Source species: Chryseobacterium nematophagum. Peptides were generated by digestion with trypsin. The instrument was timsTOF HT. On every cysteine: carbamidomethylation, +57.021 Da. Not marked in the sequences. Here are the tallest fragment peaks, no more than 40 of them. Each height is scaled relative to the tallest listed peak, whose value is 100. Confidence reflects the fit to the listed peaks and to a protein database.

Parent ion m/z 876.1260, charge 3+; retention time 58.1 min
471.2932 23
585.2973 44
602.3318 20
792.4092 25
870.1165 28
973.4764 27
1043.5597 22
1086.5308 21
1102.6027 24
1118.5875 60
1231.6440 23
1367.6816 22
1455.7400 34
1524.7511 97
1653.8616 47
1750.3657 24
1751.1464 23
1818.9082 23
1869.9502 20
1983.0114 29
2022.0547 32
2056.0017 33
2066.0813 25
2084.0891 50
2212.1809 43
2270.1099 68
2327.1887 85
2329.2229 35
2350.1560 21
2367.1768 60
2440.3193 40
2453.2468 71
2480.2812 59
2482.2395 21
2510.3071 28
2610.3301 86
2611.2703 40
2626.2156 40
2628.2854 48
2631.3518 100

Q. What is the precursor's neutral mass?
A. 2625.356 Da, from (m/z − 1.00728) × 3.

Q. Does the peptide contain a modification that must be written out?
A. The answer is no.

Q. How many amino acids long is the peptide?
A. 23 residues in total.

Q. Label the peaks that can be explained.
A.
y4: 471.2932
precursor-H2O+++: 870.1165
b9: 973.4764
y9: 1102.6027
y10: 1231.6440
y12: 1455.7400
b14: 1524.7511
y14: 1653.8616
b16: 1818.9082
y16: 1869.9502
y17: 1983.0114
y18-H2O: 2066.0813
y18: 2084.0891
y19: 2212.1809
b20: 2270.1099
y20: 2327.1887
b21-NH3: 2350.1560
b21: 2367.1768
y21: 2440.3193
b22: 2480.2812

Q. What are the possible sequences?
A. DAIDKTITDVVSHEFFHTVNPLK
Posterior probability: 99%
Other contenders: none found

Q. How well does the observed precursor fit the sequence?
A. The calculated m/z is 876.1219, so the error is +4.7 ppm.

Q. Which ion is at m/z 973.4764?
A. The ion b9 accounts for m/z 973.4764: the first 9 residues (DAIDKTITD), charge 1+.

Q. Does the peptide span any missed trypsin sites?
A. 1; cleavage was missed after K5.